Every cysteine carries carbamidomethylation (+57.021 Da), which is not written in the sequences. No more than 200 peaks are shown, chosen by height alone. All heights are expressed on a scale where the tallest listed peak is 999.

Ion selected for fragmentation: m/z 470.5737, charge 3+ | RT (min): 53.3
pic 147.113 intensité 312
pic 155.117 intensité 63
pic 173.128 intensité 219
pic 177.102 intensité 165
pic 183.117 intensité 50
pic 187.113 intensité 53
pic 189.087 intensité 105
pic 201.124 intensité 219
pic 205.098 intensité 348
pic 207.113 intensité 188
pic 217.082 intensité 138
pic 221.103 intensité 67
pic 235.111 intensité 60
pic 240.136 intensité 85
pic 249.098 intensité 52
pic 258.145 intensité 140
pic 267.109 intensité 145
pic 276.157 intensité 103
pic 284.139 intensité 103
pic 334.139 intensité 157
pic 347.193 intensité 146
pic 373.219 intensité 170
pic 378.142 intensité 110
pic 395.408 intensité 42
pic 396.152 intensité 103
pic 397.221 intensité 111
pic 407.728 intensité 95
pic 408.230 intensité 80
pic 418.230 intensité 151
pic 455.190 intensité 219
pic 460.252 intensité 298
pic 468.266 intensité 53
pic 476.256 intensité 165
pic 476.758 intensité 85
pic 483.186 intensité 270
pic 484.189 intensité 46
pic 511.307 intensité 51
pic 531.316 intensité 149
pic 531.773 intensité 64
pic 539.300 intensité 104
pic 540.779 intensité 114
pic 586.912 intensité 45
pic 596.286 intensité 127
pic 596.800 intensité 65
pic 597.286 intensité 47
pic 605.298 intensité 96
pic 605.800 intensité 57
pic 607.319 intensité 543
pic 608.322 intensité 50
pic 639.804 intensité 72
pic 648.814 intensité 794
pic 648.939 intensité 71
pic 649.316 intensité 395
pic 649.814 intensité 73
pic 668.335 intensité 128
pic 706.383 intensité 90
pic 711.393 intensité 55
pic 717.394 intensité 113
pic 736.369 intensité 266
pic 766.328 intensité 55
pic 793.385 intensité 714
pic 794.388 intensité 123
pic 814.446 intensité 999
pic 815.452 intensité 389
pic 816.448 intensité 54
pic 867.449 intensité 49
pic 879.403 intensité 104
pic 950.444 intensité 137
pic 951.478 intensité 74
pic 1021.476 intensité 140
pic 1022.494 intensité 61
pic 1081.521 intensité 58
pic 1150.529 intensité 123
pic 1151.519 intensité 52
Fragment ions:
y1	147.113
a2	173.128
int SE-CO	189.087
b2	201.124
int SE	217.082
int EH-H2O	249.098
y2-H2O	258.145
int EH	267.109
y2	276.157
int PW	284.139
y3	347.193
int EEH-H2O	378.142
int EEH	396.152
int PWL	397.221
y7 2+	407.728
y7 2+ isotope	408.230
y4	418.230
y8 2+	476.256
y8 2+ isotope	476.758
int SEEH	483.186
int SEEH isotope	484.189
y5	531.316
y9-H2O 2+	531.773
int PWLAA	539.300
y9 2+	540.779
y10-H2O 2+	596.286
y10 2+	605.298
y10 2+ isotope	605.800
y11-H2O 2+	639.804
y11 2+	648.814
y11 2+ isotope	649.316
y11 2+ 2nd isotope	649.814
y6	717.394
y7	814.446
y7 isotope	815.452
y7 2nd isotope	816.448
b7	879.403
Best match: LSEEHPWLAAEK
Reliability: 99%
Chemical formula: C64H96N16O20 | Theoretical neutral mass: 1408.6987 Da | Matched intensity: 57% | Bonds covered: 11 of 11 | Precursor neutral mass: 1408.699 Da

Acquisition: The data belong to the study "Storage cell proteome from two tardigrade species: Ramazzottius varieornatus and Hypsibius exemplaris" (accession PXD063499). Species in the dataset: Ramazzottius varieornatus and Hypsibius exemplaris. Recorded for this sample: material: storage cells; treatment: starved 48 h. Protein digestion was performed with trypsin. Note that the data were acquired on Orbitrap Exploris 480 with HCD fragmentation.